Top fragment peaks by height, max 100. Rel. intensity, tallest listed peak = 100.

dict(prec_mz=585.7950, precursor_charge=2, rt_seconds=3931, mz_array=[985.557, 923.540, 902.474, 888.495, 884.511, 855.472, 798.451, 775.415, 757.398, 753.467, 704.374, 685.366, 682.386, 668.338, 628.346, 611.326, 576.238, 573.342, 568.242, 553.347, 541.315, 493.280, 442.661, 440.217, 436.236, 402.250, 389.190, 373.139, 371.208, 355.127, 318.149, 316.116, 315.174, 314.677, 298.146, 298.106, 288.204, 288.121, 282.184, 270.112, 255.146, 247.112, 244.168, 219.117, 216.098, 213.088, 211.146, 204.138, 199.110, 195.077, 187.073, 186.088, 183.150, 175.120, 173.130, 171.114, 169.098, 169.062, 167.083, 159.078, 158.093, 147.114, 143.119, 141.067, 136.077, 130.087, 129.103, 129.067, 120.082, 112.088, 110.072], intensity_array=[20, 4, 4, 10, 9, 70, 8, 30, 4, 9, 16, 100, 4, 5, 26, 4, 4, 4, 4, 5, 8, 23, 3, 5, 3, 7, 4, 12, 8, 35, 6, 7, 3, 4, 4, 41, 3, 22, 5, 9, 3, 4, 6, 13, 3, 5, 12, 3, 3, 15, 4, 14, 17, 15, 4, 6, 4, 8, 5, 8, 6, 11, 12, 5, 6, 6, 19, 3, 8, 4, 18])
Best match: E[+57.0215]EGIGPENLR (0.60) / [+57.0215]-EEGIGPENLR (0.20) / EE[+57.0215]GIGPENLR (0.10)
Localization is not certain.
From protein: Acetyl-CoA carboxylase 1 (ACACA, Q13085); Position in protein: 1789-1798; Protein's organism: Homo sapiens
Peak annotations, taking the likeliest candidate:
ion	m/z
y1	175.120
y2	288.204
y3	402.250
y5	628.346
y5++	314.677
y6	685.366
y7	798.451
y8	855.472
b2	316.116
b3	373.139
y1-NH3	158.093
y5-NH3	611.326
y6-NH3	668.338
b2-H2O	298.106
b3-H2O	355.127
a1	159.078
a2	288.121
int(GI-CO)	143.119
int(EG-H2O)	169.062
int(GI)	171.114
int(EG)	187.073
imm. R-NH3	112.088

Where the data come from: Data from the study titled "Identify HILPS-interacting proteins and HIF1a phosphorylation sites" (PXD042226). Sample organism: Homo sapiens. Recorded for this sample: material: RNA pull-down eluate; treatment: bait: biotinylated sense HILPS RNA. Digestion of the proteins employed trypsin. Spectra were recorded on Q Exactive using HCD fragmentation.